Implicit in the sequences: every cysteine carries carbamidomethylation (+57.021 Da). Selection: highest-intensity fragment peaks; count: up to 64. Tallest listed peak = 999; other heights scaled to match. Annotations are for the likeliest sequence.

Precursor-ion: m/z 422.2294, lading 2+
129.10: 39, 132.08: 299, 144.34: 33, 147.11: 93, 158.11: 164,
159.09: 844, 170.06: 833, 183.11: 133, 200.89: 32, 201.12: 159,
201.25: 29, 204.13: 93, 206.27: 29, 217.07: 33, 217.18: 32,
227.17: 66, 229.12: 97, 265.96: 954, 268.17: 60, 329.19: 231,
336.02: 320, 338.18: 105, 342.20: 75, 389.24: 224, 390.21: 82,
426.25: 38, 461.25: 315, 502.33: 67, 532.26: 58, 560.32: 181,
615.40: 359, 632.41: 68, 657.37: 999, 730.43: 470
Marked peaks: 147.11 = y1 +K, 204.13 = y2 +G, 390.21 = y3 +W, 461.25 = y4 +A, 560.32 = y5 +V, 657.37 = y6 +P, 329.19 = y6++, 129.10 = y1-H2O, 268.17 = PVA internal, 159.09 = Imm-W
ID: WPVAWGK - 0.99
Modifications: none; Molecular formula: C43H58N10O8; Calculated mass: 842.4439 Da; Mass error: +0.4 ppm; Matched intensity: 39%; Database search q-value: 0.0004; Protein match: Probable helicase with zinc finger domain (HELZ, P42694); Protein positions: 938-944; Organism: Homo sapiens; Neutral mass: 842.444 Da

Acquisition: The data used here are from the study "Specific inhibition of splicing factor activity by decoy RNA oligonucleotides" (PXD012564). Origin (species): Homo sapiens. Recorded for this sample: strain: HEK293; material: nuclear extract; extract: biotinylated RNA oligonucleotide pull-down. Protease for the digest: trypsin. Spectrometer: Q Exactive. Peaks come from MaxQuant's processed lists, in which most multiply charged fragments are given as 1+.